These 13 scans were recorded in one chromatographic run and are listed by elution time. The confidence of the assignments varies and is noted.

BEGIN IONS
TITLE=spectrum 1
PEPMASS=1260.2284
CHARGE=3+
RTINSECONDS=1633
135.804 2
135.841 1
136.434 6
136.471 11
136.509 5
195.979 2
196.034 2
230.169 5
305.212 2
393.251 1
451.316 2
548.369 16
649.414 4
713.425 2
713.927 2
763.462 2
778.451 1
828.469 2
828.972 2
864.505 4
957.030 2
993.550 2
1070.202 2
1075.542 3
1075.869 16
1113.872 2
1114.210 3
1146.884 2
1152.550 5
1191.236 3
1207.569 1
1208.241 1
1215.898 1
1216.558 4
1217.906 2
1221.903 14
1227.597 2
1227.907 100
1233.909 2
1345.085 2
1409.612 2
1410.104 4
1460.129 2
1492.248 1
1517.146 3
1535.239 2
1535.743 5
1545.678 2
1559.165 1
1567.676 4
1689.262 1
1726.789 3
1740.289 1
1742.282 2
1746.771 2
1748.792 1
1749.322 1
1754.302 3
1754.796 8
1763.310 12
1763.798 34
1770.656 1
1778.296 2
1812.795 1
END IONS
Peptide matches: {"(+42.01)-SDDDSRASTSSSSS(+79.97)SSSNQQTEK(+304.21)ETNTPK(+304.21)": 0.15, "(+42.01)-SDDDSRASTSSSSSS(+79.97)SSNQQTEK(+304.21)ETNTPK(+304.21)": 0.15, "(+42.01)-SDDDSRASTSSSSSSS(+79.97)SNQQTEK(+304.21)ETNTPK(+304.21)": 0.10, "(+42.01)-SDDDSRASTSSSSSSSS(+79.97)NQQTEK(+304.21)ETNTPK(+304.21)": 0.10, "another sequence or form": 0.50}
Positional isomers that this scan does not fully resolve.
Peaks accounted for under the best match: 451.316 -> y1, 548.369 -> y2, 649.414 -> y3, 763.462 -> y4, 864.505 -> y5, 993.550 -> y6, 713.425 -> y7 2+, 828.469 -> y9 2+, 1227.597 -> y16 2+, 305.212 -> cleaved tag, 713.927 -> y7 2+ isotope, 828.972 -> y9 2+ isotope

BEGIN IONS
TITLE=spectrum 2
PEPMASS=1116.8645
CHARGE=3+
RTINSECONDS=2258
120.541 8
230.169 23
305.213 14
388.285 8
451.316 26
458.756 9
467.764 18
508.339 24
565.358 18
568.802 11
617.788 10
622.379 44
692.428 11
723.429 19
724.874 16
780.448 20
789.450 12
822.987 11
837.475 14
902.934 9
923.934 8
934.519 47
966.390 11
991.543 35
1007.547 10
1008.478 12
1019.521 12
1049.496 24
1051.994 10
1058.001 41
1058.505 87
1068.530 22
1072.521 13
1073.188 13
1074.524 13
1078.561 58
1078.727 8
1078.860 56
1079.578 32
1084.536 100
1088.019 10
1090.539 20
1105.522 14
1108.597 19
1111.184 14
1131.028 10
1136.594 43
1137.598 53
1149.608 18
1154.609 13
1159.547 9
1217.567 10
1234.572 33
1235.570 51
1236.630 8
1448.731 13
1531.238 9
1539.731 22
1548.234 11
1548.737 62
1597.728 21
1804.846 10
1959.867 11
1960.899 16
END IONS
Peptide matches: {"(+304.21)-ARTSS(+79.97)FAEPGGGGGGGGGGPGGSASGPGGTGGGK(+304.21)": 0.45, "(+304.21)-ARTS(+79.97)SFAEPGGGGGGGGGGPGGSASGPGGTGGGK(+304.21)": 0.35, "(+304.21)-ART(+79.97)SSFAEPGGGGGGGGGGPGGSASGPGGTGGGK(+304.21)": 0.10}
Positional isomers that this scan does not fully resolve.
Peaks accounted for under the best match: 451.316 -> y1, 508.339 -> y2, 565.358 -> y3, 622.379 -> y4, 723.429 -> y5, 780.448 -> y6, 837.475 -> y7, 934.519 -> y8, 467.764 -> y8 2+, 991.543 -> y9, 1078.561 -> y10, 1149.608 -> y11, 1236.630 -> y12, 923.934 -> y22 2+, 1058.001 -> y26 2+, 1105.522 -> b7, 1234.572 -> b8, 617.788 -> b8 2+, 458.756 -> y8-H2O 2+, 1049.496 -> y26-NH3 2+, 789.450 -> b5-H3PO4, 1007.547 -> b7-H3PO4, 1136.594 -> b8-H3PO4, 568.802 -> b8-H3PO4 2+, 1111.184 -> precursor-NH3 3+, 305.213 -> cleaved tag, 1058.505 -> y26 2+ isotope, 1137.598 -> b8-H3PO4 isotope

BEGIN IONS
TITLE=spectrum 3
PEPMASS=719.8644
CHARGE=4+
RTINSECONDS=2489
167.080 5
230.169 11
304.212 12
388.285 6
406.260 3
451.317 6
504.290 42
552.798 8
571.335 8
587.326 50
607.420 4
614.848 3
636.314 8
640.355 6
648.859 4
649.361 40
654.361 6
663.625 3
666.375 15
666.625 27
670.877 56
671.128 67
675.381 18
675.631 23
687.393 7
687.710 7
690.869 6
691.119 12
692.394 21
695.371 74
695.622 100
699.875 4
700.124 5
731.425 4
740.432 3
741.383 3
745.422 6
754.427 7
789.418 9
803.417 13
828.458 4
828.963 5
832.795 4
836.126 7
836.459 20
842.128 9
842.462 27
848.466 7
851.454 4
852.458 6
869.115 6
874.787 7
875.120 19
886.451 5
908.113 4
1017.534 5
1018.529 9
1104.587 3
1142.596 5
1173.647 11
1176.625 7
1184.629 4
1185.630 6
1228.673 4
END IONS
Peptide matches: {"(+304.21)-TSSK(+304.21)ESS(+79.97)PIPS(+79.97)PTSDRK(+304.21)": 0.95}
Chemical formula: C98[13C]21H203N25[15N]6O45P2
Explained intensity: 46%
Stretches of unproven order: S2-E5, P8-I9, P10-S11, P12-D15
Peaks accounted for: 451.317 -> y1, 607.420 -> y2, 304.212 -> y2 2+, 504.290 -> y6 2+, 636.314 -> y8 2+, 741.383 -> y10 2+, 406.260 -> b1, 571.335 -> b5 2+, 614.848 -> b6 2+, 803.417 -> b9 2+, 1173.647 -> y8-H3PO4, 587.326 -> y8-H3PO4 2+, 692.394 -> y10-H3PO4 2+, 649.361 -> b7-H3PO4 2+, 754.427 -> b9-H3PO4 2+, 886.451 -> b11-H3PO4 2+, 695.371 -> precursor-H3PO4 4+, 695.622 -> precursor-H3PO4 4+ isotope

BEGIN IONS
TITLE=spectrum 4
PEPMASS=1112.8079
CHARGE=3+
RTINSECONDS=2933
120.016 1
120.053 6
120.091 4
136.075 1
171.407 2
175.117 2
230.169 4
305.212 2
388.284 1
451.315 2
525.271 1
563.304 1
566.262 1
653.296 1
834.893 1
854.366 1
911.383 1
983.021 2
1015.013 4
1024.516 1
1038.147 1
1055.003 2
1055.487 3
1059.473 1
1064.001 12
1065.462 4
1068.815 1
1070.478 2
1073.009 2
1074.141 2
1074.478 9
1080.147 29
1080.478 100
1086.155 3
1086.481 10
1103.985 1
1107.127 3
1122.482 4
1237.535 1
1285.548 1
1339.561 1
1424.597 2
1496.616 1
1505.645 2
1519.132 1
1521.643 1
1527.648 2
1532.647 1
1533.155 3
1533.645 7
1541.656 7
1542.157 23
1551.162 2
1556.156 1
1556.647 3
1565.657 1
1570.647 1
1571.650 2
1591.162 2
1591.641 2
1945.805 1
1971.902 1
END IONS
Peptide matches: {"(+304.21)-SGNFGGS(+79.97)RNMGGPYGGGNYGPGGSGGSGGYGGR": 0.80, "(+304.21)-S(+79.97)GNFGGSRNMGGPYGGGNYGPGGSGGSGGYGGR": 0.05}
Positional isomers that this scan does not fully resolve.
Peaks accounted for under the best match: 175.117 -> y1, 566.262 -> y6, 653.296 -> y7, 854.366 -> y10, 911.383 -> y11, 1065.462 -> y13, 1122.482 -> y14, 1285.548 -> y15, 1570.647 -> y19, 563.304 -> b3, 525.271 -> b8-H3PO4 2+, 834.893 -> b14-H3PO4 2+, 1532.647 -> b32-H3PO4 2+, 1080.147 -> precursor-H3PO4 3+, 1107.127 -> precursor-NH3 3+, 136.075 -> Y immonium, 305.212 -> cleaved tag, 1080.478 -> precursor-H3PO4 3+ isotope, 1533.155 -> b32-H3PO4 2+ isotope, 1533.645 -> b32-H3PO4 2+ 2nd isotope, 1571.650 -> y19 isotope

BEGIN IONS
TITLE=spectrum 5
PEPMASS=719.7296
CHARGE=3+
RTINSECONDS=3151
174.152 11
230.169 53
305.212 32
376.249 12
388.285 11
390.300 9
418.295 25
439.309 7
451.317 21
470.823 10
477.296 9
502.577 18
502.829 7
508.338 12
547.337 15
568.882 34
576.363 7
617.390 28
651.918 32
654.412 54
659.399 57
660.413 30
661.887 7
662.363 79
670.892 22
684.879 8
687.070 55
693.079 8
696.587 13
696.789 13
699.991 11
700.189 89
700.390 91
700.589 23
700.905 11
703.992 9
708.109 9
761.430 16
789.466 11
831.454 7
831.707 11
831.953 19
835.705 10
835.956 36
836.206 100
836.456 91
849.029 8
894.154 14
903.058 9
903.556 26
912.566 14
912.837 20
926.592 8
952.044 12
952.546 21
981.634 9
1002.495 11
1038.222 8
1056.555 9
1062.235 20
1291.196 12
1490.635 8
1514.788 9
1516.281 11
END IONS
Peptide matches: {"(+304.21)-ATVT(+79.97)PS(+79.97)PVK(+304.21)GK(+304.21)": 0.99}
Chemical formula: C72[13C]21H162N16[15N]6O30P2
Explained intensity: 20%
Stretches of unproven order: P5-S6, P7-V8
Peaks accounted for: 451.317 -> y1, 508.338 -> y2, 470.823 -> y3 2+, 568.882 -> y5 2+, 700.905 -> y7 2+, 376.249 -> b1, 477.296 -> b2, 576.363 -> b3, 651.918 -> y7-H3PO4 2+, 659.399 -> b4-H3PO4, 687.070 -> precursor-H3PO4 3+, 305.212 -> cleaved tag

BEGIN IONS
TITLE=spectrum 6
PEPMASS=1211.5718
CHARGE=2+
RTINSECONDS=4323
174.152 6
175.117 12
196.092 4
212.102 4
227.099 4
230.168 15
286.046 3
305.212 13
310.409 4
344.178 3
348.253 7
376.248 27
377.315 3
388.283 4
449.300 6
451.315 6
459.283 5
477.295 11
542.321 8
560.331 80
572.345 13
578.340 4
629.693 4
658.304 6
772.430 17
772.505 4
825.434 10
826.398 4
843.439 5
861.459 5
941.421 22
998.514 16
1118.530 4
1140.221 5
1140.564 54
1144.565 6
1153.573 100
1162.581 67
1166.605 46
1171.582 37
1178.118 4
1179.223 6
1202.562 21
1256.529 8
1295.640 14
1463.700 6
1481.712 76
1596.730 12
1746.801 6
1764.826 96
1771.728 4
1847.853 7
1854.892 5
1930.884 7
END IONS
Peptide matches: {"(+304.21)-ATT(+79.97)PADGEEPAPEAEALAAAR": 0.99}
Chemical formula: C93[13C]7H162N25[15N]2O40P
Explained intensity: 65%
Stretches of unproven order: P4-A5, G7-E8, P10-A11, P12-E13, A14-E15, A16-A20
Peaks accounted for: 175.117 -> y1, 572.345 -> y6, 772.430 -> y8, 998.514 -> y10, 1166.605 -> y12, 1295.640 -> y13, 1481.712 -> y15, 1596.730 -> y16, 1764.826 -> y18, 376.248 -> b1, 477.295 -> b2, 658.304 -> b3, 826.398 -> b5, 941.421 -> b6, 1256.529 -> b9, 1463.700 -> y15-H2O, 1746.801 -> y18-H2O, 1847.853 -> y19-H3PO4, 459.283 -> b2-H2O, 560.331 -> b3-H3PO4, 843.439 -> b6-H3PO4, 348.253 -> a1, 449.300 -> a2, 1162.581 -> precursor-H3PO4 2+, 1202.562 -> precursor-H2O 2+, 227.099 -> int EP, 305.212 -> cleaved tag

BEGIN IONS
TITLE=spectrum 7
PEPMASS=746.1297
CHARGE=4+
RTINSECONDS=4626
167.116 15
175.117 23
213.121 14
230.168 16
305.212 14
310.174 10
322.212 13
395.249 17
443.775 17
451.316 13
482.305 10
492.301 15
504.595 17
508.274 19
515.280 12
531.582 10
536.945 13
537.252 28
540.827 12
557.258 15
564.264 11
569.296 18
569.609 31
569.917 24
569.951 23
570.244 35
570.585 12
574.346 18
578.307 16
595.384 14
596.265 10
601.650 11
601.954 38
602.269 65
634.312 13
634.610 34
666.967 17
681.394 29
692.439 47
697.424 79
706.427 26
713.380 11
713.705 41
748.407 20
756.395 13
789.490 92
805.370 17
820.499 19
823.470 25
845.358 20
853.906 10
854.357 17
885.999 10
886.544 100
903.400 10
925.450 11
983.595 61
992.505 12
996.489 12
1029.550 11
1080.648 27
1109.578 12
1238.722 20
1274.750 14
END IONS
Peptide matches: {"(+304.21)-RLS(+79.97)SSES(+79.97)PQRDPPPPPPPPPLLR": 0.55, "(+304.21)-RLS(+79.97)S(+79.97)SESPQRDPPPPPPPPPLLR": 0.15, "(+304.21)-RLS(+79.97)SS(+79.97)ESPQRDPPPPPPPPPLLR": 0.10, "(+304.21)-RLSS(+79.97)SES(+79.97)PQRDPPPPPPPPPLLR": 0.10}
Positional isomers that this scan does not fully resolve.
Peaks accounted for under the best match: 175.117 -> y1, 595.384 -> y5, 692.439 -> y6, 789.490 -> y7, 395.249 -> y7 2+, 886.544 -> y8, 443.775 -> y8 2+, 983.595 -> y9, 492.301 -> y9 2+, 1080.648 -> y10, 540.827 -> y10 2+, 1274.750 -> y12, 885.999 -> y16 2+, 569.917 -> b11 3+, 602.269 -> b12 3+, 634.610 -> b13 3+, 666.967 -> b14 3+, 322.212 -> b3-H3PO4 2+, 557.258 -> b7-H3PO4 2+, 845.358 -> b11-H2O 2+, 853.906 -> b12-H3PO4 2+, 305.212 -> cleaved tag

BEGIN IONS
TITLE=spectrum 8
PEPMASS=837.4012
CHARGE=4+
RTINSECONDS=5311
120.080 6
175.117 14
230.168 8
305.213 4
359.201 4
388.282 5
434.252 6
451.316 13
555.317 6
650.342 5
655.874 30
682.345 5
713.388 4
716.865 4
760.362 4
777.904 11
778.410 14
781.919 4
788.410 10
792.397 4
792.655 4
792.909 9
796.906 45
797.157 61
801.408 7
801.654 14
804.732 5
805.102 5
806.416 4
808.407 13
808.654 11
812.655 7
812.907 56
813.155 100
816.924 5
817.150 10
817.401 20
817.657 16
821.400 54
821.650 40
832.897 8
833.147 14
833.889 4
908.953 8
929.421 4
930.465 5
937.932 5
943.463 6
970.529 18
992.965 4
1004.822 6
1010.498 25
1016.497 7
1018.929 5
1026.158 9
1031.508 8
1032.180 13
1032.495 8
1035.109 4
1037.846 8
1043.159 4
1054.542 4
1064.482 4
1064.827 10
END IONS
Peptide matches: {"(+304.21)-EAQVNVRM(+15.99)DS(+79.97)FDEDLARPSGLLAQER": 0.90}
Chemical formula: C131[13C]7H226N39[15N]2O51PS
Explained intensity: 48%
Stretches of unproven order: A2-D9, F11-D12, L15-R17, P18-E25
Peaks accounted for: 175.117 -> y1, 970.529 -> y9, 655.874 -> y12 2+, 713.388 -> y13 2+, 777.904 -> y14 2+, 908.953 -> y16 2+, 434.252 -> b1, 682.345 -> b9 2+, 1018.929 -> b14 2+, 943.463 -> y17-H3PO4 2+, 812.907 -> precursor-H3PO4 4+, 821.400 -> precursor-CH4SO 4+, 832.897 -> precursor-H2O 4+, 833.147 -> precursor-NH3 4+, 120.080 -> F immonium, 305.213 -> cleaved tag, 778.410 -> y14 2+ isotope, 813.155 -> precursor-H3PO4 4+ isotope, 821.650 -> precursor-CH4SO 4+ isotope

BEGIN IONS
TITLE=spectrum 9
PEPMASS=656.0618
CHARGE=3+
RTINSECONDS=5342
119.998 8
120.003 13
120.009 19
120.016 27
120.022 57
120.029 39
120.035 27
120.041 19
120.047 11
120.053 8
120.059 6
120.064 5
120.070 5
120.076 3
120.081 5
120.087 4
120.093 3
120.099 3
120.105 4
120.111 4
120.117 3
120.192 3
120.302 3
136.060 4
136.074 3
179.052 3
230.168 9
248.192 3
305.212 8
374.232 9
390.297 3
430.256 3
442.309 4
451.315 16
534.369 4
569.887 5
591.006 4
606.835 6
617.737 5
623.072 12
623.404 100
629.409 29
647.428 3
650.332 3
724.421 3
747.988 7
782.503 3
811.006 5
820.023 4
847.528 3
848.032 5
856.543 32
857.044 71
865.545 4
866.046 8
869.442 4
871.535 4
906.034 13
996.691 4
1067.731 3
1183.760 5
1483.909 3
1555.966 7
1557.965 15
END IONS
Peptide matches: {"(+304.21)-S(+79.97)GVSLAALK(+304.21)K(+304.21)": 0.60, "(+304.21)-SGVS(+79.97)LAALK(+304.21)K(+304.21)": 0.35}
Positional isomers that this scan does not fully resolve.
Peaks accounted for under the best match: 451.315 -> y1, 442.309 -> y2 2+, 996.691 -> y3, 1067.731 -> y4, 534.369 -> y4 2+, 569.887 -> y5 2+, 747.988 -> y9 2+, 623.404 -> precursor-H3PO4 3+, 305.212 -> cleaved tag

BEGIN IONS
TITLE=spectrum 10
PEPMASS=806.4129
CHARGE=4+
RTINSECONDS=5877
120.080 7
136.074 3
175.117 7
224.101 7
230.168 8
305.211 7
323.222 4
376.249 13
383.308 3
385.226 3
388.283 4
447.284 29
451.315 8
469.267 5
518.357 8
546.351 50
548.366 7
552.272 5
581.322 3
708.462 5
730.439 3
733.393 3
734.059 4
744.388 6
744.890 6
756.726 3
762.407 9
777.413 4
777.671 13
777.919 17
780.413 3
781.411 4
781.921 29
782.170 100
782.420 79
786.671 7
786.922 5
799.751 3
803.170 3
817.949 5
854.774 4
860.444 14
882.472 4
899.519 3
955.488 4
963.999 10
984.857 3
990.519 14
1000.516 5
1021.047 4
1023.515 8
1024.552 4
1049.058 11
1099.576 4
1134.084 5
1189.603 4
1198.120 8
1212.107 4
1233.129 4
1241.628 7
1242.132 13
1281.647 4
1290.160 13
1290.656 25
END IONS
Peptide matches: {"(+304.21)-AAVPSGAS(+79.97)TGIYEALELRDNDK(+304.21)TR": 0.80, "(+304.21)-AAVPSGAST(+79.97)GIYEALELRDNDK(+304.21)TR": 0.10, "(+304.21)-AAVPS(+79.97)GASTGIYEALELRDNDK(+304.21)TR": 0.10}
Positional isomers that this scan does not fully resolve.
Peaks accounted for under the best match: 175.117 -> y1, 708.462 -> y3, 469.267 -> y5 2+, 817.949 -> y11 2+, 882.472 -> y12 2+, 963.999 -> y13 2+, 1049.058 -> y15 2+, 1099.576 -> y16 2+, 733.393 -> y16 3+, 376.249 -> b1, 447.284 -> b2, 546.351 -> b3, 730.439 -> b5, 955.488 -> y13-NH3 2+, 1134.084 -> y17-H3PO4 2+, 1198.120 -> y19-H3PO4 2+, 1241.628 -> y20-H3PO4 2+, 1290.160 -> y21-H3PO4 2+, 518.357 -> a3, 781.921 -> precursor-H3PO4 4+, 136.074 -> Y immonium, 305.211 -> cleaved tag, 782.170 -> precursor-H3PO4 4+ isotope, 782.420 -> precursor-H3PO4 4+ 2nd isotope, 1242.132 -> y20-H3PO4 2+ isotope, 1290.656 -> y21-H3PO4 2+ isotope

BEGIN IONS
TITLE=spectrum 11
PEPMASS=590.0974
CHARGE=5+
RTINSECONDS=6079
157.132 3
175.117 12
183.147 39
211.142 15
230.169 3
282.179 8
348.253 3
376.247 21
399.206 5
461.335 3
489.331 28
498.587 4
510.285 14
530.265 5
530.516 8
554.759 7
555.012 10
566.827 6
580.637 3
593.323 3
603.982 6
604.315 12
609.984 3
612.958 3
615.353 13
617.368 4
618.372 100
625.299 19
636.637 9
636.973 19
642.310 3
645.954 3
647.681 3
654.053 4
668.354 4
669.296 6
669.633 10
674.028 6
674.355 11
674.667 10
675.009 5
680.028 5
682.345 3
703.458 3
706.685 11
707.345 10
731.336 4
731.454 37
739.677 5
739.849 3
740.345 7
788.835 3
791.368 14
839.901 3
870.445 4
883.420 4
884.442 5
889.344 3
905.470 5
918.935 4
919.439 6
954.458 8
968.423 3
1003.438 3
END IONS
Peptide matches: {"(+304.21)-ALELPLAASSIPRPRT(+79.97)PS(+79.97)PESHR": 0.95}
Chemical formula: C116[13C]7H207N35[15N]2O42P2
Explained intensity: 59%
Stretches of unproven order: P5-L6, A7-I11, P12-T16, P17-S18, P19-E20, S21-H22
Peaks accounted for: 175.117 -> y1, 399.206 -> y3, 625.299 -> y5, 889.344 -> y7, 788.835 -> y12 2+, 1003.438 -> y17 2+, 669.296 -> y17 3+, 376.247 -> b1, 489.331 -> b2, 618.372 -> b3, 731.454 -> b4, 791.368 -> y7-H3PO4, 739.849 -> y12-H3PO4 2+, 839.901 -> y14-H3PO4 2+, 883.420 -> y15-H3PO4 2+, 918.935 -> y16-H3PO4 2+, 954.458 -> y17-H3PO4 2+, 348.253 -> a1, 461.335 -> a2, 703.458 -> a4, 183.147 -> int LP-CO, 211.142 -> int LP, 282.179 -> int PLA, 669.633 -> y17 3+ isotope, 919.439 -> y16-H3PO4 2+ isotope

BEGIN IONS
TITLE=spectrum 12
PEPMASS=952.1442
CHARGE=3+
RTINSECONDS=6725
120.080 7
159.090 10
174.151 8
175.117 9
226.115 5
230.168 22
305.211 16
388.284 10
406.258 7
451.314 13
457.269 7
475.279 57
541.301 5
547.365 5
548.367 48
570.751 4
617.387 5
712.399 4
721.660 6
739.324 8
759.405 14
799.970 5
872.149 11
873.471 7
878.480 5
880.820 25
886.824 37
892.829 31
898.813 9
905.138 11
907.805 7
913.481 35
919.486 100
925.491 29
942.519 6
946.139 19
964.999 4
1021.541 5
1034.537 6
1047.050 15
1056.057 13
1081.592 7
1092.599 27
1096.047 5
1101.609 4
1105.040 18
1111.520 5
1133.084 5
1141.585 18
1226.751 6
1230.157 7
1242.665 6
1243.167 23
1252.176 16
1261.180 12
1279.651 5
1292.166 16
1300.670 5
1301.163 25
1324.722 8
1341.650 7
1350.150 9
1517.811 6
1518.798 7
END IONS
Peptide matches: {"(+304.21)-TS(+79.97)PSGGTWSSVVSGVPRLS(+79.97)PK(+304.21)": 0.98}
Chemical formula: C107[13C]14H200N28[15N]4O42P2
Explained intensity: 44%
Stretches of unproven order: P3-V11, S13-V15, P16-S19
Peaks accounted for: 451.314 -> y1, 548.367 -> y2, 1081.592 -> y6, 541.301 -> y6 2+, 1324.722 -> y9, 712.399 -> y10 2+, 1141.585 -> y19 2+, 406.258 -> b1, 617.387 -> y3-H3PO4, 1226.751 -> y9-H3PO4, 799.970 -> y13-H3PO4 2+, 1092.599 -> y19-H3PO4 2+, 1133.084 -> y19-NH3 2+, 475.279 -> b2-H3PO4, 739.324 -> b4-H2O, 964.999 -> b17-H3PO4 2+, 1021.541 -> b18-H3PO4 2+, 1105.040 -> b19-H3PO4 2+, 919.486 -> precursor-H3PO4 3+, 946.139 -> precursor-H2O 3+, 159.090 -> W immonium, 305.211 -> cleaved tag

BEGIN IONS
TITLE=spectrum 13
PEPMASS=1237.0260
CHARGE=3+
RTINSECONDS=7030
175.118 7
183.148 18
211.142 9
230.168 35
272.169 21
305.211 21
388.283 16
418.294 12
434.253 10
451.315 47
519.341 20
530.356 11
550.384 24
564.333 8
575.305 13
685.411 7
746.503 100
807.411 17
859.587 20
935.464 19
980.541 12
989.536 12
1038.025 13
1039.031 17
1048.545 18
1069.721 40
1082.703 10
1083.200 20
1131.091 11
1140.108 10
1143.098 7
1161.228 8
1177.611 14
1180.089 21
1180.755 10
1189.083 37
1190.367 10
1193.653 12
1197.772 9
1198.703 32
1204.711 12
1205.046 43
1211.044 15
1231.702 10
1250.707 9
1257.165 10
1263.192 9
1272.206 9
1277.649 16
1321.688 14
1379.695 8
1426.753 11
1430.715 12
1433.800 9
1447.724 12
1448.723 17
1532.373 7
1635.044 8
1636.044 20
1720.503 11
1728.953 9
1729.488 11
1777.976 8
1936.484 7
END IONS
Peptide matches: {"(+304.21)-EGSTQQLQTTS(+79.97)PK(+304.21)PLVQQPILPVVK(+304.21)": 0.90, "(+304.21)-EGSTQQLQTT(+79.97)SPK(+304.21)PLVQQPILPVVK(+304.21)": 0.05}
Positional isomers that this scan does not fully resolve.
Chemical formula: C145[13C]21H282N35[15N]6O50P
Explained intensity: 42%
Stretches of unproven order: G2-Q5, Q8-T9, T10-S11, P12-K13, P14-L15, V16-Q17, P19-I20, P22-V23
Peaks accounted for under the best match: 451.315 -> y1, 550.384 -> y2, 746.503 -> y4, 859.587 -> y5, 1069.721 -> y7, 1197.772 -> y8, 1635.044 -> y12, 1082.703 -> y14 2+, 434.253 -> b1, 807.411 -> b5, 935.464 -> b6, 1048.545 -> b7, 1277.649 -> b9, 1038.025 -> b13 2+, 1143.098 -> b15 2+, 1180.755 -> y8-NH3, 1447.724 -> b11-H3PO4, 305.211 -> cleaved tag, 1083.200 -> y14 2+ isotope, 1448.723 -> b11-H3PO4 isotope

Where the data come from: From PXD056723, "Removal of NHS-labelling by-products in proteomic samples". Species listed for the study: Homo sapiens and Bos taurus. The sample: strain: Expi293; material: cell line tryptic peptides; treatment: pooled quench conditions; extract: phosphopeptide enriched (Zr IMAC); pooled channels: Tris, hydroxylamine, methylamine quench. Protein digestion was performed with trypsin. Instrument: Orbitrap Ascend (fragmentation by HCD).